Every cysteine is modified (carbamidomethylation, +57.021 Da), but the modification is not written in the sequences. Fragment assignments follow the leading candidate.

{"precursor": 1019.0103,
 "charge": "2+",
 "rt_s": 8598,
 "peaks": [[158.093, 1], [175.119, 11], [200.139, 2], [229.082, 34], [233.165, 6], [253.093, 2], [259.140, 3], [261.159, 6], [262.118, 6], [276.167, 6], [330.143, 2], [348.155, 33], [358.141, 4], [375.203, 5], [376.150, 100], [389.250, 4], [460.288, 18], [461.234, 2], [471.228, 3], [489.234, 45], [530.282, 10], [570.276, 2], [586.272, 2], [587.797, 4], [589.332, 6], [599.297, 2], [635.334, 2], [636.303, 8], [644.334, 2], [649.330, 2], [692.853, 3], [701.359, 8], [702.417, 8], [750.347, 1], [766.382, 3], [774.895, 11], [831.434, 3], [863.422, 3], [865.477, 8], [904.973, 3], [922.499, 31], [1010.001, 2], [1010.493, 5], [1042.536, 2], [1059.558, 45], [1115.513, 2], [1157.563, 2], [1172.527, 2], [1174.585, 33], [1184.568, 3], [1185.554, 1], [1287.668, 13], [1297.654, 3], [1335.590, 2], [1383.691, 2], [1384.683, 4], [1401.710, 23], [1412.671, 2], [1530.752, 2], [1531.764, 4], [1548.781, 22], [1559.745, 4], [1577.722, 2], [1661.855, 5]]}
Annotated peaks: y1+ +R at 175.119, y2+ +T at 276.167, y3+ +L at 389.250, y4+ +A at 460.288, y5+ +E at 589.332, y6+ +L at 702.417, y7+ +Y at 865.477, y8+ +G at 922.499, y9+ +H at 1059.558, y9++ at 530.282, y10+ +D at 1174.585, y10++ at 587.797, y11+ +I at 1287.668, y11++ at 644.334, y12+ +N at 1401.710, y12++ at 701.359, y13+ +F at 1548.781, y13++ at 774.895, y14+ +L at 1661.855, y14++ at 831.434, y15++ +F at 904.973, b2+ +(+42.01)-GE at 229.082, b3+ +F at 376.150, b4+ +L at 489.234, b5+ +F at 636.303, b6+ +N at 750.347, b7+ +I at 863.422, b9+ +DH at 1115.513, b10+ +G at 1172.527, b11+ +Y at 1335.590, b13+ +LE at 1577.722, y1-NH3+ at 158.093, y2-NH3+ at 259.140, y9-NH3+ at 1042.536, y10-NH3+ at 1157.563, y11-H2O++ at 635.334, y12-H2O+ at 1383.691, y12-NH3+ at 1384.683, y13-NH3+ at 1531.764, y13-NH3++ at 766.382, b3-H2O+ at 358.141, b4-H2O+ at 471.228, a3+ at 348.155, precursor-H2O++ at 1010.001, precursor-NH3++ at 1010.493, internal-FL-CO at 233.165, internal-DH at 253.093, internal-FL at 261.159, internal-FN at 262.118, internal-LFN at 375.203
Call: (+42.01)-GEFLFNIDHGYLEALTR (confidence 0.99)
Modifications: acetylation on the N-terminus
Elemental formula: C94H137N23O28
Calculated mass: 2036.0003 Da
Cleavages seen: 15 of 16
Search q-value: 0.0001
Protein match: V-type proton ATPase subunit (vha-16, Q95YD5)
Organism: Caenorhabditis elegans
Stretches of unproven order: G1-E2

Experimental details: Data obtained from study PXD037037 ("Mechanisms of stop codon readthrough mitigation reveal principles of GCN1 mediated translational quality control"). Species listed for the study: Caenorhabditis elegans and Homo sapiens. The proteins had been digested by trypsin. These are HCD spectra acquired on Q Exactive HF.